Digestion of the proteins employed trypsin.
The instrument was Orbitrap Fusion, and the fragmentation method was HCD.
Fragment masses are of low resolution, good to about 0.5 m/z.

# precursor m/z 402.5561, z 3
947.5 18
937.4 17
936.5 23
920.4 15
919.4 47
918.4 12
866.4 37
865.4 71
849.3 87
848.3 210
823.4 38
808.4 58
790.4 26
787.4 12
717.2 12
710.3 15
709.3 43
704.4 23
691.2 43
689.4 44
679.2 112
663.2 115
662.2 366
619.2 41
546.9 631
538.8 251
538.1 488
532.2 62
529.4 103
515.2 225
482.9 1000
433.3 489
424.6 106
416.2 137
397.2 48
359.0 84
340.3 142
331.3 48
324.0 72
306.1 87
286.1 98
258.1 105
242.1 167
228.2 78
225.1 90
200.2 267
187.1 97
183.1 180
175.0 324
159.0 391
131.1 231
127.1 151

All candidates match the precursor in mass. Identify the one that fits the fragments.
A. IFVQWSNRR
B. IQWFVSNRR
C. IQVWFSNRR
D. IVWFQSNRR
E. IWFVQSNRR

Result: C, IQVWFSNRR. Tally of matched b and y ions: 4 for A, 6 for B, 10 for C, 4 for D and 4 for E.

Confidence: high
Ions assigned:
ion	m/z
imm W	159.0
y(1)	175.0
b(2)-NH3	225.1
b(2)	242.1
y(4)-NH3++ or y(4)-H2O++	258.1
y(5)++	340.3
y(6)++	433.3
y(7)++	482.9
y(4)-NH3	515.2
y(4)	532.2
y(8)++	546.9
y(5)	679.2
y(6)-NH3	848.3
y(6)-NH3 13C	849.3
y(6)	865.4
y(6) 13C	866.4